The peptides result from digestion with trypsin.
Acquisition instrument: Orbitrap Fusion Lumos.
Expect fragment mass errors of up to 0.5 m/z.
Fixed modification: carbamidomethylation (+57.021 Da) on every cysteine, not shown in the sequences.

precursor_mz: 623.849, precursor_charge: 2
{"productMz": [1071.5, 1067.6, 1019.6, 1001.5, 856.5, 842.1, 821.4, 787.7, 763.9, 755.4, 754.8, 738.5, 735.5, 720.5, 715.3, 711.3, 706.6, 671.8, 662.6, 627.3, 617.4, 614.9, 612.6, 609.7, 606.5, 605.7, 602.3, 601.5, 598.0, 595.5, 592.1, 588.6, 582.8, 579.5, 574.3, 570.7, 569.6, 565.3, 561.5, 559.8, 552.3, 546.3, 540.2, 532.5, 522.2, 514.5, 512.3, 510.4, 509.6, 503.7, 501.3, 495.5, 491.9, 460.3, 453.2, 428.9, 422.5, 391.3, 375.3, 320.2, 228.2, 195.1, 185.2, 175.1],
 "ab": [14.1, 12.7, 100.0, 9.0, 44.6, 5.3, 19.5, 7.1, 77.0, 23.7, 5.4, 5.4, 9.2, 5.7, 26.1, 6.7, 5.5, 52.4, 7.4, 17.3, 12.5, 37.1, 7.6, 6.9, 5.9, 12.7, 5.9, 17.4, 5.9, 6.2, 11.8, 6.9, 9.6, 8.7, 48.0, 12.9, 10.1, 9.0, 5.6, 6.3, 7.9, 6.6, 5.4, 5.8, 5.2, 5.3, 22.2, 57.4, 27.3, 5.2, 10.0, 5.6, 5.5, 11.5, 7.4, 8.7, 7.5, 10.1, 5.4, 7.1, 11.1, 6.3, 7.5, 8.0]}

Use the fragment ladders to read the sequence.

The uncharged mass of the precursor at m/z 623.849 (2+) is 1245.683 Da.

y series, reading in from the C-terminus, initial value water plus a proton (19.018):
y1 175.1: +156.1 = R
y3 375.3: +200.2 = tentatively A + E, or L/I + S, or T + V, order unknown
y4 512.3: +137.0 = H
y5 627.3: +115.0 = D
y6 755.4: +128.1 = K/Q
y7 856.5: +101.1 = T
y8 1019.6: +163.1 = Y
From the final y ion to the whole peptide (MH+): 227.1 = tentatively A + R, or K/Q + V, or L/I + N, order unknown

b ladder, starting at 1.007 for a proton, read from the N-terminus:
b2 228.2: +227.2 = tentatively A + R, or K/Q + V, or L/I + N, order unknown
b3 391.3: +163.1 = Y
b 735.5: +344.2 = a gap that this step does not resolve

That gives [227.2]YT(K/Q)DH[200.2]R; these steps do not settle the rest.

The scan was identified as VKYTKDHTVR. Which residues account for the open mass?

- VK: calculated 227.163, observed 227.2
- TV: calculated 200.116, observed 200.2
The whole peptide comes to 1245.683 Da, against 1245.683 measured.

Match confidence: 99%
Annotation: y1 at 175.1; b2 at 228.2; y3 at 375.3; b3 at 391.3; y7++ at 428.9; y8-H2O++ at 501.3; y8++ at 510.4; y4 at 512.3; y9-H2O++ at 565.3; y9++ at 574.3; parent-H2O++ at 614.9; y5 at 627.3; b6 at 735.5; y6 at 755.4; y7 at 856.5; y8-H2O at 1001.5; y8 at 1019.6